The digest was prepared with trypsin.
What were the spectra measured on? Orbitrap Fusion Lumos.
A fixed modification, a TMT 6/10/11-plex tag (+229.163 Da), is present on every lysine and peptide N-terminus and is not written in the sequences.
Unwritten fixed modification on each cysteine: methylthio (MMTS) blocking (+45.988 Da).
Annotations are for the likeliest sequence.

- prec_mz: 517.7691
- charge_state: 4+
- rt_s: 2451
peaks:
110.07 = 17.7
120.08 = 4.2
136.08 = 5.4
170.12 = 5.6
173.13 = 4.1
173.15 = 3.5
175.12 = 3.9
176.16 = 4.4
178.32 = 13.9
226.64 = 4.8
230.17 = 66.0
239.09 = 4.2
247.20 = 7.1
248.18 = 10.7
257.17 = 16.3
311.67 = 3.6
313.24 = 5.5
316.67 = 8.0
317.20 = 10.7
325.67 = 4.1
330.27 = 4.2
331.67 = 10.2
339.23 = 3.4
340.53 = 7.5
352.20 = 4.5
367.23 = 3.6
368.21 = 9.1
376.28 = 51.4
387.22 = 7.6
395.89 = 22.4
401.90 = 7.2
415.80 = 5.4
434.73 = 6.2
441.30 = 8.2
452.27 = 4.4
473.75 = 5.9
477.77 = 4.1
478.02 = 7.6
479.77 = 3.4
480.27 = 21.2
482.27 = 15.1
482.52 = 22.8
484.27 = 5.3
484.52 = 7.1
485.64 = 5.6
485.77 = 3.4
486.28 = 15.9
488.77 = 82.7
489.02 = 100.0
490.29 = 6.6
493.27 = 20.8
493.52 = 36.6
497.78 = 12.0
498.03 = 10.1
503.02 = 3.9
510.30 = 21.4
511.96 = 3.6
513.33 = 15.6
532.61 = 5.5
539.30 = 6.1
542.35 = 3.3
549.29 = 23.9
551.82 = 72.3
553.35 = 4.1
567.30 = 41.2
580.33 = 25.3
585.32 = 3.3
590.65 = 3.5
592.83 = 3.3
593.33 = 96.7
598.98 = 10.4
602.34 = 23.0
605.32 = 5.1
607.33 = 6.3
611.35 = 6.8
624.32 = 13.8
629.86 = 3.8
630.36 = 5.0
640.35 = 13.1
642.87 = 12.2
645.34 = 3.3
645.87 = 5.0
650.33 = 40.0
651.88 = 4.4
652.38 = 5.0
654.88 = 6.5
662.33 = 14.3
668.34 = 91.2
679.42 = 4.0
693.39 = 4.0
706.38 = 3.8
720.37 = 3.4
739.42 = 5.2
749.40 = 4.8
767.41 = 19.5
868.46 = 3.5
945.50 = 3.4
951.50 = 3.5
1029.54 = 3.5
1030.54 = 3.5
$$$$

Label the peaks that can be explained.
- y1, 376.28
- y2, 513.33
- y2++, 257.17
- y3, 662.33
- y3++, 331.67
- y4++, 510.30
- y4+++, 340.53
- b1, 317.20
- b2, 480.27
- b3, 567.30
- b4, 668.34
- b5, 767.41
- b6, 868.46
- y5-H3PO4++, 551.82
- y6-H3PO4++, 602.34
- y7-H3PO4++, 651.88
- b3-H2O, 549.29
- b4-H2O, 650.33
- b5-H2O, 749.40
- b7-H3PO4, 951.50
- b8-H3PO4++, 654.88
- a2, 452.27
- a3, 539.30
- a4, 640.35
- a5, 739.42
- precursor-H3PO4++++, 493.27
- H immonium, 110.07
- Y immonium, 136.08
- intact tag, 230.17
- precursor-H3PO4++++ isotope, 493.52
- y7-H3PO4++ isotope, 652.38

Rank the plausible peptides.
SYSTVTT[+79.9663]KCHK, probability 99%

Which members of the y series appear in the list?
y1, y2, y3 and y4.

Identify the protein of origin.
Titin (Ttn, A2ASS6), residues 22702 to 22712.

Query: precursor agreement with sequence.
Calculated m/z 517.7698 implies an error of -1.4 ppm.